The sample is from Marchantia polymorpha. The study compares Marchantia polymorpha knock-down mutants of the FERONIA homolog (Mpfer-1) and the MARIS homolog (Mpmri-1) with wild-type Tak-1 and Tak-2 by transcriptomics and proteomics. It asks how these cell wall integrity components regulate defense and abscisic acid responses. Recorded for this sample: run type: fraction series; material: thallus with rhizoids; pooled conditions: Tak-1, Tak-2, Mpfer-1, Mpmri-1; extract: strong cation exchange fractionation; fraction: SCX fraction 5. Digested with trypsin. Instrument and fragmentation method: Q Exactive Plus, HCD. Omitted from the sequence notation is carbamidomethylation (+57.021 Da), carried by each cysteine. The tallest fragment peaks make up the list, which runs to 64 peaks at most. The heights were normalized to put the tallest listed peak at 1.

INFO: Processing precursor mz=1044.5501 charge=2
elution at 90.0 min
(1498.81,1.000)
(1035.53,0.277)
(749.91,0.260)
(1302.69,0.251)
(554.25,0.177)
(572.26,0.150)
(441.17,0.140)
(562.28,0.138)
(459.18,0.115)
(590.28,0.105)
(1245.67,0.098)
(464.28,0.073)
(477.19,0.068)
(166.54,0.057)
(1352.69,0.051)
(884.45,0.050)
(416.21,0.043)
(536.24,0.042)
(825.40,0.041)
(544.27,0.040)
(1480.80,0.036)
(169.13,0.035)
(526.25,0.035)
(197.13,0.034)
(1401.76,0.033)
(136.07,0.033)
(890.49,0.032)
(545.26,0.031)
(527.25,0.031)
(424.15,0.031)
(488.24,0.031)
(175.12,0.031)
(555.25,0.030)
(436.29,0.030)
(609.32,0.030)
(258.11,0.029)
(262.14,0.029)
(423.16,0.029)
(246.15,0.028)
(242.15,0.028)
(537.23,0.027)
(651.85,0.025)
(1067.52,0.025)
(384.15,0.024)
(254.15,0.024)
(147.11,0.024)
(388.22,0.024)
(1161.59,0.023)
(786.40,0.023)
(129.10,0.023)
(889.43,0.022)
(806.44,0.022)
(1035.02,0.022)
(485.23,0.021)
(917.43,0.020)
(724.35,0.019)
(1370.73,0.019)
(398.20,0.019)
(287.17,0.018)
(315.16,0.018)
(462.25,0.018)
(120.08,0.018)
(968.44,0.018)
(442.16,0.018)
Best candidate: SSTGSGIPVGPIPLTDFTVDK
Match probability: 0.99
Elemental formula: C93H150N22O32; Calculated mass: 2087.0787 Da; Error: +3.3 ppm; Intensity explained: 70%; Precursor neutral mass: 2087.086 Da; Stretches of unproven order: S1-G6, P11-I12, P13-L14, T18-V19
Peak identities: 120.08 = F immonium, 129.10 = y1-18, 147.11 = y1, 169.13 = internal-PV-28, 197.13 = internal-PV, 254.15 = internal-PVG, 258.11 = b3-18, 262.14 = y2, 315.16 = internal-GSGI, 459.18 = b6-18, 462.25 = y4, 464.28 = internal-PVGPI, 477.19 = b6, 562.28 = a7, 572.26 = b7-18, 590.28 = b7, 609.32 = y5, 651.85 = y12^2+, 724.35 = y6, 749.91 = y14^2+, 786.40 = b9, 806.44 = y15^2+, 825.40 = y7, 1035.53 = y9, 1245.67 = y11, 1302.69 = y12, 1401.76 = y13, 1480.80 = y14-18, 1498.81 = y14